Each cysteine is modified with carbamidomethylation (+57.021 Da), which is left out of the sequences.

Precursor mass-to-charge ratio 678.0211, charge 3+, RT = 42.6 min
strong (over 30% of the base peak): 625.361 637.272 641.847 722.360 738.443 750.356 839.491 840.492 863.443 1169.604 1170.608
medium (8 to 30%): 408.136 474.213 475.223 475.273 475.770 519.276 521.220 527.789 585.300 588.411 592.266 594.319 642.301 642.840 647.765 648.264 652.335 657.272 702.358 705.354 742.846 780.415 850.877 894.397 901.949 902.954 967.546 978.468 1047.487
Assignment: TKDEYLIN[Deamidated]SQTIEHIVK - almost certain
Modified residues: deamidation on N8
Chemical formula: C90H146N22O31
Theoretical neutral mass: 2031.0524 Da
Mass error: -5.4 ppm
Matched intensity: 74%
Backbone bonds with an ion: 10 of 16
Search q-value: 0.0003
Stretches of unproven order: T1-K2, D3-E4, E13-K17
Fragment annotation: 408.14 [int. DEY] | 474.21 [b4] | 475.27 [y8-H2O^2] | 475.77 [y8-NH3^2] | 519.28 [y9-NH3^2] | 521.22 [int. DEYL] | 527.79 [y9^2] | 585.30 [y10^2] | 625.36 [y5] | 637.27 [b5] | 641.85 [y11^2] | 722.36 [a6] | 738.44 [y6] | 750.36 [b6] | 839.49 [y7] | 840.49 [y7 M+1] | 863.44 [b7] | 901.95 [y15^2] | 967.55 [y8] | 978.47 [b8] | 1047.49 [b9-H2O] | 1169.60 [y10] | 1170.61 [y10 M+1]

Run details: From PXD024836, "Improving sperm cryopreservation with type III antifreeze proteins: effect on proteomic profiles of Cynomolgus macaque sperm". Recorded for this sample: organism: Macaca fascicularis; material: sperm. Peptides were generated by digestion with trypsin. MS instrument: timsTOF Pro.